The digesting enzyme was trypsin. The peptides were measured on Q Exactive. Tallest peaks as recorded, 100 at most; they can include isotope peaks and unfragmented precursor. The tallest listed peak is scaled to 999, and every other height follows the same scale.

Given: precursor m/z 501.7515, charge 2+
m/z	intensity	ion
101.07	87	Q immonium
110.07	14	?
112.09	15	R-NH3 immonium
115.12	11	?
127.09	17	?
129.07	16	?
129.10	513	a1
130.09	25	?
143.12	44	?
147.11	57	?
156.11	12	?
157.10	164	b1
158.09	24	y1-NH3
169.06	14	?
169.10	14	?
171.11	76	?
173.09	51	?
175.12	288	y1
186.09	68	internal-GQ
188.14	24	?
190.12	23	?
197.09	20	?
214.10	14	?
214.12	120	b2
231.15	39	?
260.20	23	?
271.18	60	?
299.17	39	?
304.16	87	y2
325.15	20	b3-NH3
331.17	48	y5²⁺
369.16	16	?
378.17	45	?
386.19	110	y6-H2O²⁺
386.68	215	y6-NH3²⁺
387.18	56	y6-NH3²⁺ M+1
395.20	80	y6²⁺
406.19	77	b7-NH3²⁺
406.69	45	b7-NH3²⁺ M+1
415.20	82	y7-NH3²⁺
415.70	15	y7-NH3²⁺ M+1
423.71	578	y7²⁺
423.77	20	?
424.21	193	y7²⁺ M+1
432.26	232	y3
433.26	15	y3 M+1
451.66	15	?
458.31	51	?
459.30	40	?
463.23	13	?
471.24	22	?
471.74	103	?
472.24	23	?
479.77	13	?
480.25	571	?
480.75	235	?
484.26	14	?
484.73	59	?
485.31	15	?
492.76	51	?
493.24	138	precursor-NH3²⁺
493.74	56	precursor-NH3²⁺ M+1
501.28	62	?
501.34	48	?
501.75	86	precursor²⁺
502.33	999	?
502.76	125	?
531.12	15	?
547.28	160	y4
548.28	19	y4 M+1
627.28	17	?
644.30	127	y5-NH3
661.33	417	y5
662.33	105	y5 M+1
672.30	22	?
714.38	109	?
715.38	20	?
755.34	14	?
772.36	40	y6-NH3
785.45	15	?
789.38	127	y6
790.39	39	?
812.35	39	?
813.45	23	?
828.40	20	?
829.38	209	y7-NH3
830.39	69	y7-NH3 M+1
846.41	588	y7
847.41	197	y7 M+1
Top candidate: [Carbamyl]-LGQNDKER
Probability: 85%
Theoretical neutral mass: 1001.4890 Da | Intensity explained: 61% | Bond coverage: 7 of 7 | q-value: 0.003 | Neutral mass: 1001.488 Da | Order not shown by the fragments: none